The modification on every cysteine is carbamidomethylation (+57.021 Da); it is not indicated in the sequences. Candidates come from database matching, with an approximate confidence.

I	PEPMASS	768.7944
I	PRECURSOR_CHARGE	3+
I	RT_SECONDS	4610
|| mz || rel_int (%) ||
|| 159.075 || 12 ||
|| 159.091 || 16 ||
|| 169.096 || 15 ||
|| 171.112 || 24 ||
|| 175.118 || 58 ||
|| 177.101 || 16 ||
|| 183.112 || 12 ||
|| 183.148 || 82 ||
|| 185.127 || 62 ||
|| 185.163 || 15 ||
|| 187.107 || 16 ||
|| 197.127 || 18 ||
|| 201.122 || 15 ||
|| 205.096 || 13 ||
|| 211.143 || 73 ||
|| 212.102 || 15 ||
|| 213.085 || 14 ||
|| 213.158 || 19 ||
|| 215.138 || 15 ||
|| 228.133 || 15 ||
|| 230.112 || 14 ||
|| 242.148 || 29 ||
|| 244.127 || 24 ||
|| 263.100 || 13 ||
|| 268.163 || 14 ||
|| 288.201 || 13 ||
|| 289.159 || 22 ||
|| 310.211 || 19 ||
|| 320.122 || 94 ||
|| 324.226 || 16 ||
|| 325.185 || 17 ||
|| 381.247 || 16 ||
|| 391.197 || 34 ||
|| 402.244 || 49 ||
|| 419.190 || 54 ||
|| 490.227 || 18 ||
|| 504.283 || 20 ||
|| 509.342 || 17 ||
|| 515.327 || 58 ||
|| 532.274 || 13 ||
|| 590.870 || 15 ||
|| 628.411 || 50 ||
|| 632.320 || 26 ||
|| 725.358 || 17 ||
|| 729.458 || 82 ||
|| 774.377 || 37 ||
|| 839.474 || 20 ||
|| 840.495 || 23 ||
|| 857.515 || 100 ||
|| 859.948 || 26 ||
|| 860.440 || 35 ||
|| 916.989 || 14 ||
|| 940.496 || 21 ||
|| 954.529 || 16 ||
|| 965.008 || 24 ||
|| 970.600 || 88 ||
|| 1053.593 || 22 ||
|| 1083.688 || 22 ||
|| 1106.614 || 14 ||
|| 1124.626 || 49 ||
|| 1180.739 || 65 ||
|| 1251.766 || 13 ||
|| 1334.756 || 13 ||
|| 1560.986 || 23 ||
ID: ALTGDGTKPLVAPILQTLLLNR [99%]
Chemical formula: C104H182N28O30 | Mass error: +1.6 ppm | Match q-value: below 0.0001 | Protein match: Uncharacterized protein (PHATRDRAFT_44864, B7FVX5) | Protein positions: 360-381 | Precursor neutral mass: 2303.361 Da | Stretches of unproven order: A1-L2, T3-K8, P9-L10
Fragment matches:
internal-TG 159.075
internal-AP 169.096
internal-VA 171.112
y1 175.118
internal-PL-CO 183.148
b2 185.127
internal-LV-CO 185.163
internal-LT-H2O 197.127
internal-PL 211.143
internal-QT-H2O 212.102
internal-LV 213.158
internal-LT 215.138
internal-LN 228.133
internal-QT 230.112
internal-LQ 242.148
b3-H2O 268.163
y2 289.159
internal-PLV 310.211
internal-PIL 324.226
b4-H2O 325.185
internal-PLVA 381.247
y3 402.244
y4 515.327
y10++ 590.870
y5 628.411
y6 729.458
y7-NH3 840.495
y7 857.515
b10 954.529
y8 970.600
b11 1053.593
y9 1083.688
b12-H2O 1106.614
b12 1124.626
y10 1180.739
y11 1251.766
b14 1334.756
y14 1560.986

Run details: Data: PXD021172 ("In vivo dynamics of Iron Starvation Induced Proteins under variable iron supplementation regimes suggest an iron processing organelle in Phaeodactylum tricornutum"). Organism: Phaeodactylum tricornutum. Cells grown in Mf medium, then 3 days iron-deficient ± 1 µM Ga(III)-DFCH; sonication with digitonin, acetone precipitation, trypsin digestion, ZipTip desalting; nanoLC C18 50 cm, 2 h gradient, Q Exactive Plus, HCD Top20 DDA. Experimental condition: material: cells. Digestion of the proteins employed trypsin. Data were collected on Q Exactive Plus.